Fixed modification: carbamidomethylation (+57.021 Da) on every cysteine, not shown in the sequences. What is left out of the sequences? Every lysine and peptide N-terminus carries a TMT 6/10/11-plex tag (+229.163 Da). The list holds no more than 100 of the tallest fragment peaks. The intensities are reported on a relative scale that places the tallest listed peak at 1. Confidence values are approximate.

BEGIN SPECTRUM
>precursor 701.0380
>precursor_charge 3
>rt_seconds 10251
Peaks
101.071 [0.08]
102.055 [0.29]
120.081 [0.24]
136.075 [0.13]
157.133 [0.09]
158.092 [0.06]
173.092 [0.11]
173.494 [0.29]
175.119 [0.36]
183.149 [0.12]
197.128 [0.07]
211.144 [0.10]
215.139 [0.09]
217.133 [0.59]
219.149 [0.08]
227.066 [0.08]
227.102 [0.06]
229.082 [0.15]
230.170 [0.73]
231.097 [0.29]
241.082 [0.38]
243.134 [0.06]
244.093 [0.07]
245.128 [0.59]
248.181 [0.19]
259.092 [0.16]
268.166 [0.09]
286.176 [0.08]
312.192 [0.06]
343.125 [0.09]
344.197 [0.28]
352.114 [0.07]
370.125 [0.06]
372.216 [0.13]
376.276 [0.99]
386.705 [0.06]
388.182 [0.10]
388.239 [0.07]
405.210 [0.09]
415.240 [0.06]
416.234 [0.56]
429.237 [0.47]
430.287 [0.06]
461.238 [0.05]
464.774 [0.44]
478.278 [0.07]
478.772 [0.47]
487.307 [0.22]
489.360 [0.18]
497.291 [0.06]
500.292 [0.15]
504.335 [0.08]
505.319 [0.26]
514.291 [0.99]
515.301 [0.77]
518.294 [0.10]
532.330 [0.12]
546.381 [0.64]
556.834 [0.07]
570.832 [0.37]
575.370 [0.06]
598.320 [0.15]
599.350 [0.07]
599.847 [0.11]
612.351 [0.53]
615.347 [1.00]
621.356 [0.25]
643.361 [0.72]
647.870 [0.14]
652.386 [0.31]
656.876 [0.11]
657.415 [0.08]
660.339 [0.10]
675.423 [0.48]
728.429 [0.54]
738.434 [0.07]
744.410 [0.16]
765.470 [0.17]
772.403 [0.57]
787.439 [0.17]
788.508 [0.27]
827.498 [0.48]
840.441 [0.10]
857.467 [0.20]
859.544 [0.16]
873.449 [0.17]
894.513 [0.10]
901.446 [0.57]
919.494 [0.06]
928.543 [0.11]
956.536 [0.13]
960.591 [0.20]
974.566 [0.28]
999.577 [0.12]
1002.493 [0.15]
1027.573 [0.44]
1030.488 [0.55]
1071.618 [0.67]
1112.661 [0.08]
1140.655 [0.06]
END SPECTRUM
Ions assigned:
- y1, 175.119
- y3, 405.210
- y4, 518.294
- y5, 615.347
- y6, 728.429
- y7, 827.498
- y8, 974.566
- y9, 1071.618
- b2, 416.234
- b3, 515.301
- b4, 643.361
- b5, 772.403
- b6, 901.446
- b7, 1030.488
- y1-NH3, 158.092
- y3-NH3, 388.182
- y5-NH3, 598.320
- b3-H2O, 497.291
- a2, 388.239
- a3, 487.307
- a5, 744.410
- a6, 873.449
- a7, 1002.493
- PLT internal, 312.192
- PFV internal, 344.197
- imm(Q), 101.071
- imm(E), 102.055
- imm(F), 120.081
- cleaved tag, 230.170
Candidates, best first:
1. GEVQEEEPFVLPLTER (prob. 99%)
Modifications: only the fixed ones
Calculated monoisotopic mass: 2100.0942 Da
Share of listed intensity explained: 41%
Observed mass: 2100.092 Da
Residues the ladder does not order: G1-E2, T14-E15
Probably mixed in: REVENVAITALEGLK (3+), giving y1 376.276, y2 489.360, y3 546.381, y4 675.423, y5 788.508, b5 857.467, y6 859.544, b6 956.536, y7 960.591, b7 1027.573, b8 1140.655

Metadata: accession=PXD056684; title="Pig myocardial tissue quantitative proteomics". The sample under study is from Sus scrofa domesticus. Protease for the digest: trypsin. Data were collected with HCD fragmentation on Orbitrap Fusion.